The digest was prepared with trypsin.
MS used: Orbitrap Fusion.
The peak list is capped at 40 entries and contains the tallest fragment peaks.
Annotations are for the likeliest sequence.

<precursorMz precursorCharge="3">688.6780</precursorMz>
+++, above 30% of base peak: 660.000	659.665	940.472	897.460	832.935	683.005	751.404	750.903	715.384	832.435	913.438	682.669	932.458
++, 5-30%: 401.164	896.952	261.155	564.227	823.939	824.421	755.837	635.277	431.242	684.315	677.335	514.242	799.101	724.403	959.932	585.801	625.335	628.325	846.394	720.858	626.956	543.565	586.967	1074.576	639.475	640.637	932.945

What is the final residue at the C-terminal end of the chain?
Lysine, written K.

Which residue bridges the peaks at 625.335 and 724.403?
Measured gap 99.068 versus residue mass 99.068: a match to valine (V).

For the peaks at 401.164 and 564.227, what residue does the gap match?
The spacing of 163.063 matches tyrosine (Y), whose residue mass is 163.063.

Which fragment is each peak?
261.155: y(2) +NK, 625.335: y(5) +NHL, 724.403: y(6) +V, 431.242: y(7)^2 +H, 1074.576: y(9) +NV, 715.384: y(12)^2 +NQL, 750.903: y(13)^2 +A, 832.435: y(14)^2 +Y, 896.952: y(15)^2 +E, 940.472: y(16)^2 +S, 659.665: y(17)^3 +P, 401.164: b(4), 564.227: b(5) +Y, 682.669: parent-H2O^3, 683.005: parent-NH3^3, 660.000: y(17)^3 13C, 751.404: y(13)^2 13C, 832.935: y(14)^2 13C

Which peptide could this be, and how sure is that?
SPSEYANQLNVHVNHLNK (prob. 99%)